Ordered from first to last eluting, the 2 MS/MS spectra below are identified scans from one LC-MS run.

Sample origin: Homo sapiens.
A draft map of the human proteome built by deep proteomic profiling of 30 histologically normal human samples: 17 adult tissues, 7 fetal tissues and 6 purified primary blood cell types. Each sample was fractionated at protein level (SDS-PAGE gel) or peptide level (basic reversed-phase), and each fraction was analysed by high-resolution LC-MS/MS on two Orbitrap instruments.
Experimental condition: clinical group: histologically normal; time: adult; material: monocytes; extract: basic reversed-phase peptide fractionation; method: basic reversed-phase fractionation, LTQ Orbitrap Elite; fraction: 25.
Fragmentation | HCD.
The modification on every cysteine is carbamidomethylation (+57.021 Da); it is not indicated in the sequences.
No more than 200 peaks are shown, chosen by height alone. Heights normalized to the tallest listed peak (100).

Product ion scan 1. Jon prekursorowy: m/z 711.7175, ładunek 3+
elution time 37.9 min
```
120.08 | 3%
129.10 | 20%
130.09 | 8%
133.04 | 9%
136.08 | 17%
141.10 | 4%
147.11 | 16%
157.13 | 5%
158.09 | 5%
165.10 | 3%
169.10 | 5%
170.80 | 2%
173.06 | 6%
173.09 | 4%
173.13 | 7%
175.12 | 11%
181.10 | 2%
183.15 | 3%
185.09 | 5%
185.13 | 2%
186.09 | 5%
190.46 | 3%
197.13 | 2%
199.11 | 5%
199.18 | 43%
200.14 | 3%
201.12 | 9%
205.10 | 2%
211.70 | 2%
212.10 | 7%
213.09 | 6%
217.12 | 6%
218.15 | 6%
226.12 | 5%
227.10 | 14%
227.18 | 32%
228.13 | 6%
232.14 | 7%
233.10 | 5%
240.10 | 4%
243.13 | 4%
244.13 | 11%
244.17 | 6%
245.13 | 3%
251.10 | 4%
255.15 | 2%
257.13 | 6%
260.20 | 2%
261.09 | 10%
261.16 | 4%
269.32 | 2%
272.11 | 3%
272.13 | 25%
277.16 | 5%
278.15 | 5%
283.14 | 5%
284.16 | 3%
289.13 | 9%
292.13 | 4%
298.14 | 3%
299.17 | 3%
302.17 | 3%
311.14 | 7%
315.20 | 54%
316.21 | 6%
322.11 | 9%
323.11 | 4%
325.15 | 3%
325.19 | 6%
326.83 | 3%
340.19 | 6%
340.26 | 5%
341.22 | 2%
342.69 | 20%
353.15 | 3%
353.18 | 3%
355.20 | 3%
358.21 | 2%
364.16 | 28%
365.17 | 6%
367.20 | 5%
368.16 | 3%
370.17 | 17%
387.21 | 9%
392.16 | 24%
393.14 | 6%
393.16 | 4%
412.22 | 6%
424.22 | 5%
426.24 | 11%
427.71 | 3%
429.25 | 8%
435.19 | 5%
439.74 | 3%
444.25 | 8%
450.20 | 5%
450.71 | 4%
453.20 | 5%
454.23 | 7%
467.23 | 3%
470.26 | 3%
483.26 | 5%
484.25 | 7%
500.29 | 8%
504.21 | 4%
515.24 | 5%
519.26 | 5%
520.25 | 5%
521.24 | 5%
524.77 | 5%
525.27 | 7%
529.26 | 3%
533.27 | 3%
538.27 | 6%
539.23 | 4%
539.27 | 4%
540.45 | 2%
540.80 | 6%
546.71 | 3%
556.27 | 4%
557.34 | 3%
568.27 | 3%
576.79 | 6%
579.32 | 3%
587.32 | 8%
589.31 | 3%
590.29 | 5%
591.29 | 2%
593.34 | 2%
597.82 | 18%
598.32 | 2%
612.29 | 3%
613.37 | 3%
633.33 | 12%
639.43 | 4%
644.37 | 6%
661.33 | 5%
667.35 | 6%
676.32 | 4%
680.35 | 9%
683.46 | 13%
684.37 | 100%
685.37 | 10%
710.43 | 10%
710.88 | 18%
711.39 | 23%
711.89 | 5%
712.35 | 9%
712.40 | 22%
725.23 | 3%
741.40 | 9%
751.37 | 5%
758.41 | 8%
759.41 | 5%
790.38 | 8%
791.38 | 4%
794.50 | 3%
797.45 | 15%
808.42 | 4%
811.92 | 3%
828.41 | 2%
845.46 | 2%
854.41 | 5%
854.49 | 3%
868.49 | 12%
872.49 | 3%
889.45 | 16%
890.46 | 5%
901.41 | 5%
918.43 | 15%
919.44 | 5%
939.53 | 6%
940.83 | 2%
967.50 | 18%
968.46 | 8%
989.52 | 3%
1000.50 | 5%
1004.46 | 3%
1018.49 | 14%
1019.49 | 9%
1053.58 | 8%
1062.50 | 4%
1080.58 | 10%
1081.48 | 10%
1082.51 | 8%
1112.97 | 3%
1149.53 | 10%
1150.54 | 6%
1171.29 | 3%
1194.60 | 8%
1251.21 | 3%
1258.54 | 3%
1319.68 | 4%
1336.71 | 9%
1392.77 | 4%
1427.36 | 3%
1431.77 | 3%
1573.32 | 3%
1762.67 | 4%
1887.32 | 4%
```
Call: LLCKPEPELNAAIPSANPAK
Confidence: firm, 99%
Stretches of unproven order: K4-E6, P7-E8
Peaks accounted for: 129.10 y1-H2O; 130.09 y1-NH3; 133.04 imm C(cam); 141.10 PA-CO internal; 147.11 y1; 157.13 AI-CO internal; 158.09 NA-CO internal; 169.10 PA internal; 185.09 PS internal; 185.13 AI internal; 186.09 NA internal; 199.11 PE-CO internal; 199.18 a2; 200.14 y2-H2O; 201.12 y2-NH3; 212.10 NP internal; 218.15 y2; 227.10 PE internal; 227.18 b2; 228.13 LN internal; 243.13 EL internal; 257.13 NAA internal; 289.13 CK internal; 299.17 LNA internal; 315.20 y3; 316.21 y3 isotope; 340.19 PEL internal; 342.69 y7++; 355.20 KPE internal; 370.17 PSAN internal; 387.21 b3; 412.22 y4-NH3; 426.24 y9-NH3++; 429.25 y4; 453.20 PEPE internal; 454.23 PELN internal; 467.23 PSANP internal; 483.26 y5-NH3; 484.25 b8++; 500.29 y5; 525.27 PELNA internal; 538.27 PSANPA internal; 539.27 PSANPA internal isotope; 540.80 b9++; 587.32 y6; 589.31 b10-NH3++; 597.82 b10++; 598.32 b10++ isotope; 633.33 b11++; 667.35 y7-NH3; 684.37 y7; 685.37 y7 isotope; 741.40 b6; 797.45 y8; 868.49 y9; 939.53 y10; 967.50 b8; 1053.58 y11; 1080.58 b9; 1431.77 b13-H2O

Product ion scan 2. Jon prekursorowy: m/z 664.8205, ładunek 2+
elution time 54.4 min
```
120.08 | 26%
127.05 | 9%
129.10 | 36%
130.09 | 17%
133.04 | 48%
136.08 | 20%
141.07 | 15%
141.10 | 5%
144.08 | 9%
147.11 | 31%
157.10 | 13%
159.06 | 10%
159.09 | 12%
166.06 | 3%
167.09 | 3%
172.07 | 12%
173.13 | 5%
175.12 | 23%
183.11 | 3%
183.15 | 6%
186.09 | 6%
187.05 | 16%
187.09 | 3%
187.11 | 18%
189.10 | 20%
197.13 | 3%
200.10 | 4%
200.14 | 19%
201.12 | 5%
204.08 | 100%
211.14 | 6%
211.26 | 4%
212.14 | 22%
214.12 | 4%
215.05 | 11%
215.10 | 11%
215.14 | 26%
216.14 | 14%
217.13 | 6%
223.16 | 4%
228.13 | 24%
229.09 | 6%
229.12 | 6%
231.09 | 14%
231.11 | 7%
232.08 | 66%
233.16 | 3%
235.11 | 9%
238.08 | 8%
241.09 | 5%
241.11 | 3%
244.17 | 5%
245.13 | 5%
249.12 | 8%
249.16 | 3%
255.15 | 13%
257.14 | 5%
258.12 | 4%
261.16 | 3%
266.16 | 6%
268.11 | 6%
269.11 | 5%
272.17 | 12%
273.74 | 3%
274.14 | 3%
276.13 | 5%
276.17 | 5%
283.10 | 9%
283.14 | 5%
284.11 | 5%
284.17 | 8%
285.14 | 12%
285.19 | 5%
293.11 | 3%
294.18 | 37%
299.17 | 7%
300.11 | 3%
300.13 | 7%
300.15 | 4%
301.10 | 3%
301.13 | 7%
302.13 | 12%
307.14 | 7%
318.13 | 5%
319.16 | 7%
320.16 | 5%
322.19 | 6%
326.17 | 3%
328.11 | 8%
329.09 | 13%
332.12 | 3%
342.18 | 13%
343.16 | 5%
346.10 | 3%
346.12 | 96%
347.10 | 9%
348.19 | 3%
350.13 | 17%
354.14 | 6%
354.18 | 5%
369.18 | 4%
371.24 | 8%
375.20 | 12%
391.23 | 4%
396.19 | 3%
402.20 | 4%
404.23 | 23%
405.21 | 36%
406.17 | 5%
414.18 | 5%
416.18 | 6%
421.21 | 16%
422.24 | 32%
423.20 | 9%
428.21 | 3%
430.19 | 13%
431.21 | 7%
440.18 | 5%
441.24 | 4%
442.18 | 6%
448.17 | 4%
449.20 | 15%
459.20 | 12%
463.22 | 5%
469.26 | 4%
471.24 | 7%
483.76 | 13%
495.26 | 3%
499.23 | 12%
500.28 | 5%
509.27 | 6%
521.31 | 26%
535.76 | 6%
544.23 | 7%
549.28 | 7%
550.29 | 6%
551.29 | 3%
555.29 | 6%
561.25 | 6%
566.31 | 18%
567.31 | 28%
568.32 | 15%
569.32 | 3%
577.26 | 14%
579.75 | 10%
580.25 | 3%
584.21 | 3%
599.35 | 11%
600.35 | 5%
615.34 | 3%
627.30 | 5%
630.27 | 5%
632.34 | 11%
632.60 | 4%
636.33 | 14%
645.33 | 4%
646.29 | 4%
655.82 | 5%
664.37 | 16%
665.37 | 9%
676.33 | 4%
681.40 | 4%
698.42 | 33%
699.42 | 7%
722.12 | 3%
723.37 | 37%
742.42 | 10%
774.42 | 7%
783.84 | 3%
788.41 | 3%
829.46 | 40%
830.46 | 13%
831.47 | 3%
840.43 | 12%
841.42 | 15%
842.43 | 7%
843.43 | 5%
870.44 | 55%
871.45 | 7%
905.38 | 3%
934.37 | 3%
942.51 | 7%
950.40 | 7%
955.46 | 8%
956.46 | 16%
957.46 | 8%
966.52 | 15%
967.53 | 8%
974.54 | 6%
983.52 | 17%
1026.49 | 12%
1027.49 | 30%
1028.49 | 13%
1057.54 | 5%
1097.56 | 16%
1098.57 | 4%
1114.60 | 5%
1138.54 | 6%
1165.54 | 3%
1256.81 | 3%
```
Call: CANLFSDVQFK
Confidence: firm, 99%
Stretches of unproven order: C1-A2
Peaks accounted for: 120.08 imm F; 129.10 y1-H2O; 130.09 y1-NH3; 133.04 a1; 147.11 y1; 186.09 AN internal; 187.11 DV-CO internal; 200.14 NL-CO internal; 204.08 a2; 215.10 DV internal; 228.13 NL internal; 232.08 b2; 233.16 LF-CO internal; 235.11 FS internal; 261.16 LF internal; 276.13 QF internal; 276.17 y2-H2O; 294.18 y2; 299.17 ANL internal; 302.13 SDV internal; 318.13 a3; 328.11 b3-H2O; 329.09 b3-NH3; 332.12 FSD-H2O internal; 343.16 DVQ internal; 346.12 b3; 348.19 LFS internal; 350.13 FSD internal; 375.20 NLF internal; 404.23 y3-H2O; 405.21 y3-NH3; 422.24 y3; 430.19 SDVQ internal; 431.21 a4; 442.18 b4-NH3; 449.20 FSDV internal; 459.20 b4; 463.22 LFSD internal; 521.31 y4; 549.28 y9++; 636.33 y5; 723.37 y6; 870.44 y7; 983.52 y8; 1097.56 y9; 1098.57 y9 isotope